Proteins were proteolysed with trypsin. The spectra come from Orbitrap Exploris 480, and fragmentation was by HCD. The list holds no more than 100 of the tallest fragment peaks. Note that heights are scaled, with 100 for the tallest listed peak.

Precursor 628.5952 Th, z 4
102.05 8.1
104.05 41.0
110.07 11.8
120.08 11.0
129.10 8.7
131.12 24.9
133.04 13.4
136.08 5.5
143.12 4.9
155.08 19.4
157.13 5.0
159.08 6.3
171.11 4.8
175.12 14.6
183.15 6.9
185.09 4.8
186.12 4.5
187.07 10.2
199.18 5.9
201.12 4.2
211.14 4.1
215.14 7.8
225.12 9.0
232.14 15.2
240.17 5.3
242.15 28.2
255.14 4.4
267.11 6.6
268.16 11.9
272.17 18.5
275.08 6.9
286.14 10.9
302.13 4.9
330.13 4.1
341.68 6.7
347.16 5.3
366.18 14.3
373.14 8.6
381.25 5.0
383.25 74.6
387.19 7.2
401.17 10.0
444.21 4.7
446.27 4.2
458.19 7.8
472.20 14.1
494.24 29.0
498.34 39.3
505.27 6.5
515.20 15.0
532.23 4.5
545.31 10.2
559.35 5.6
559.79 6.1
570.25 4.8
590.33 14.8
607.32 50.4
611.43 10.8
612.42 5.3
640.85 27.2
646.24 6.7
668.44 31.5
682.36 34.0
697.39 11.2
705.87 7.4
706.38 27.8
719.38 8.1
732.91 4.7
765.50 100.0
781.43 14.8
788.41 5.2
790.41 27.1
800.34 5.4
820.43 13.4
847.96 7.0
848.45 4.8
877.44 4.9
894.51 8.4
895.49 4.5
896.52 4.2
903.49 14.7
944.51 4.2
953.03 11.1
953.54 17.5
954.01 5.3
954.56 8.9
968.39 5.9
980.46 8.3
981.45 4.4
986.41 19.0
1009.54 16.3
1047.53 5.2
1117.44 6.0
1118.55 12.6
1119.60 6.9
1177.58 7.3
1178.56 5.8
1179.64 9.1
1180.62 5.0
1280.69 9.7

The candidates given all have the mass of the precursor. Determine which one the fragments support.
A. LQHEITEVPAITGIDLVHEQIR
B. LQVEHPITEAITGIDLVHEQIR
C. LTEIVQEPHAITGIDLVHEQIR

Selected: B, LQVEHPITEAITGIDLVHEQIR. Matched b and y ions stand at 18 for A, 20 for B and 17 for C.

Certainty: high, 99%
Assigned peaks: 102.05 is imm E, 110.07 is imm H, 175.12 is y1, 225.12 is b2-NH3, 242.15 is b2, 302.13 is internal TEA, 341.68 is y5++, 366.18 is internal VEH, 387.19 is internal TGID, 494.24 is internal QVEH, 505.27 is y8++, 545.31 is y4, 559.79 is b10++, 590.33 is y10++, 607.32 is b5, 640.85 is y11++, 682.36 is y5, 697.39 is y12++, 732.91 is y13++, 781.43 is y6, 847.96 is y15++, 894.51 is y7, 895.49 is y16-H2O++, 944.51 is y17-NH3++, 953.03 is y17++, 953.54 is y17++ isotope, 1009.54 is y8, 1047.53 is b9, 1179.64 is y10, 1280.69 is y11
Likely also present: ADVDAPSGSEGMPGIIIPR (3+), giving 187.07 is b2, 272.17 is y2, 286.14 is b3, 401.17 is b4, 472.20 is b5, 498.34 is y4, 668.44 is y6, 765.50 is y7, 800.34 is b9, 986.41 is b11, 1117.44 is b12